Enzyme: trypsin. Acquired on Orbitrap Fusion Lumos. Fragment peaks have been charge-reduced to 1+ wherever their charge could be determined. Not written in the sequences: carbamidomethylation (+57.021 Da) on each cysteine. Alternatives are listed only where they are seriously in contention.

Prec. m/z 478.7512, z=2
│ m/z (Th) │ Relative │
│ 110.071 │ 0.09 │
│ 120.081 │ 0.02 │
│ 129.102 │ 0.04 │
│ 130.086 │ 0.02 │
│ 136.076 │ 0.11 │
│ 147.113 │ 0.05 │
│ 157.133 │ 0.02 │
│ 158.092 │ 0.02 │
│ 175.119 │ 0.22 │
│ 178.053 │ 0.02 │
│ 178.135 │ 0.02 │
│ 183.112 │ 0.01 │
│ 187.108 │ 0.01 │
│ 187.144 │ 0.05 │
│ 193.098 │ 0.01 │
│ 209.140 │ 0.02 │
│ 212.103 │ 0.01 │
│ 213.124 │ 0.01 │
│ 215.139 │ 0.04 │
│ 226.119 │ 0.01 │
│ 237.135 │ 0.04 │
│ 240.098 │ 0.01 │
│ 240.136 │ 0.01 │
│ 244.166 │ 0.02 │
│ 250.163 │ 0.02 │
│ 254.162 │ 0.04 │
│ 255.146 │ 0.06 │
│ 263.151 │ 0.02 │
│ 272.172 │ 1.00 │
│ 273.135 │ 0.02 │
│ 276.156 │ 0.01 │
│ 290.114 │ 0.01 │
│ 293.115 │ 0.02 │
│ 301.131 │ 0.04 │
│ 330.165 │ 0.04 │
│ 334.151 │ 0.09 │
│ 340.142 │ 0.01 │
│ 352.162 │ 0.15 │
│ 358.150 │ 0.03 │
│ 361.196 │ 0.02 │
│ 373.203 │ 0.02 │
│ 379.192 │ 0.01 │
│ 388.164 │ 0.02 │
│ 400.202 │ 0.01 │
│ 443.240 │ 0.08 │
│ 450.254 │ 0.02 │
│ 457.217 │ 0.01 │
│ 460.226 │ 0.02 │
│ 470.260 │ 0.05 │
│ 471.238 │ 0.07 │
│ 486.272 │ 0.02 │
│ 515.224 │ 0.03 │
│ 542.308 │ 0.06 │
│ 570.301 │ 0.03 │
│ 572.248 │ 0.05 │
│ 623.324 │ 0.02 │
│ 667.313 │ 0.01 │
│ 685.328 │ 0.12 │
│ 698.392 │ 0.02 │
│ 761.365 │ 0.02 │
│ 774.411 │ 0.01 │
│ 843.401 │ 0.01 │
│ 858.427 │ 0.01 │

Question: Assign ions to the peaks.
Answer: y1 +R at 175.119, y2 +P at 272.172, y4 +VD at 486.272, y5 +H at 623.324, y7 +GY at 843.401, b4 at 471.238, b5 +V at 570.301, b6 +D at 685.328, y1-NH3 at 158.092, y2-H2O at 254.162, y2-NH3 at 255.146, b6-H2O at 667.313, a4 at 443.240, a5 at 542.308, int. HV-CO at 209.140, int. HV at 237.135, int. YH-CO at 273.135, int. YH at 301.131, int. HVD at 352.162, int. GYH at 358.150, int. GYHV at 457.217, int. YHVD at 515.224, imm H at 110.071, imm Y at 136.076

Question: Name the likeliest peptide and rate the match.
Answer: LGYHVDPR (0.99)

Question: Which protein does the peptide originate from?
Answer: Large ribosomal subunit protein mL64 (Gadd45gip1, Q9CR59), residues 164 to 171.

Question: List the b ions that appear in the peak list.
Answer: b4, b5 and b6.

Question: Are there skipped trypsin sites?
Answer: Missed cleavages: none.

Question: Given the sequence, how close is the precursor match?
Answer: Computed m/z 478.7511, giving +0.3 ppm error.